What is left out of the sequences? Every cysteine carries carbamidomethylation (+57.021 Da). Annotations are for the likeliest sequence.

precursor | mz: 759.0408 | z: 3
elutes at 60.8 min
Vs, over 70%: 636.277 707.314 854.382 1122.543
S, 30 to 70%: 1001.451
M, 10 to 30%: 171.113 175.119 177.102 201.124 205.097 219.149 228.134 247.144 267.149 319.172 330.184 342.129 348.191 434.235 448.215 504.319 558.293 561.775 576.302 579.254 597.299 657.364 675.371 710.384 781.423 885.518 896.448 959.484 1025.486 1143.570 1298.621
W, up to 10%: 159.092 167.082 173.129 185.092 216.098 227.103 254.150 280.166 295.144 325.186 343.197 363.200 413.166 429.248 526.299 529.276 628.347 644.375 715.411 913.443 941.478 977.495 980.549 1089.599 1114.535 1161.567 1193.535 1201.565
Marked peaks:
ion	m/z
y6	636.277
y7	707.314
y8	854.382
y9	1001.451
a2	219.149
y12	1298.621
y3	319.172
b2	247.144
y5	579.254
y1	175.119
int FF-28	267.149
y4	448.215
b5	576.302
int VT	201.124
b5-18	558.293
b6	675.371
b9-18	959.484
int VQ	228.134
b6-18	657.364
b11-18	1143.570
b3-18	330.184
b3	348.191
int SP	185.092
b9	977.495
y10	1114.535
int VT-28	173.129
int SP-18	167.082
y11	1201.565
int FF	295.144
b4-18	429.248
y4-17(2+)	216.098
Candidate: FVTVEVQSSPSIFFAGMEGSR [very high, 99%]
Precursor error: +0.7 ppm | Bond coverage: 15 of 20 | Protein: Phosphoribosylformylglycinamidine synthase (purL, Q0KBH8) | Protein positions: 1222-1242 | Protein's organism: Cupriavidus necator | Observed mass: 2274.101 Da | Order taken from the database: F1-V2, V4-E5, Q7-S9, G19-S20
Probable co-eluting peptide: AVTAWVGLGANLPEDAIYASTR (3+, m/z 759.06): b2 171.113, b4 343.197, y3 363.200, y4 434.235, b5 529.276, y5 597.299, b6 628.347, y6 710.384, y7 781.423, y8 896.448, y9 1025.486, y10 1122.543

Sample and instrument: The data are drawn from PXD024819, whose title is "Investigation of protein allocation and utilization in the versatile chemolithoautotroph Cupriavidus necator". The sample analysed here came from Cupriavidus necator H16. Recorded for this sample: strain: H16 (DSM 428); genome: GCA_000009285.2; material: whole cells; setting: chemostat steady state; medium: minimal medium, ammonium limitation (fructose carbon source); dilution rate: 0.20 per hour. Proteolytic enzyme: trypsin. Setup: Q Exactive HF, HCD.